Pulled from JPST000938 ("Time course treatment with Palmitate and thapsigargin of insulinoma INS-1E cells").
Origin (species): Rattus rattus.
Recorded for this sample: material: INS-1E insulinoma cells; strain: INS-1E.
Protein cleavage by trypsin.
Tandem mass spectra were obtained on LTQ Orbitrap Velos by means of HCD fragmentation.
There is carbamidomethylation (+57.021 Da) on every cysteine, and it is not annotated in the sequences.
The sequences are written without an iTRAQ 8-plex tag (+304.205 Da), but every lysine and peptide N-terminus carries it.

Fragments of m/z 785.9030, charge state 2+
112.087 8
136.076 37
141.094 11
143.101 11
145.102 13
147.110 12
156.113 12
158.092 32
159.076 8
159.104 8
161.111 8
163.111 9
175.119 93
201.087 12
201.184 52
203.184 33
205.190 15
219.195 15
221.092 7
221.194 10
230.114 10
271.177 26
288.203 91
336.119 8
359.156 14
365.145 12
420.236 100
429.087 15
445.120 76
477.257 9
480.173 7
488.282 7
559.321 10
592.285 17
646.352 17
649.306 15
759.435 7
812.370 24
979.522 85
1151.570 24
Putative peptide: DGN[+0.9840]GYISAAELR, confident, 99%
PTMs: deamidation on N3; Theoretical neutral mass: 1569.7942 Da; Precursor mass error: -1.7 ppm; Explained intensity: 67%; Backbone bonds with an ion: 10 of 11; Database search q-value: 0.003; Observed mass: 1569.791 Da
Peak assignments: 175.119 y1; 288.203 y2; 488.282 y4; 559.321 y5; 646.352 y6; 759.435 y7; 979.522 y9; 1151.570 y11; 420.236 b1; 477.257 b2; 592.285 b3; 649.306 b4; 812.370 b5; 158.092 y1-NH3; 271.177 y2-NH3; 159.076 internal-SA; 201.087 internal-AE; 221.092 internal-GY; 230.114 internal-SAA; 336.119 internal-N[+0.9840]GY; 359.156 internal-SAAE; 112.087 immonium R-NH3; 136.076 immonium Y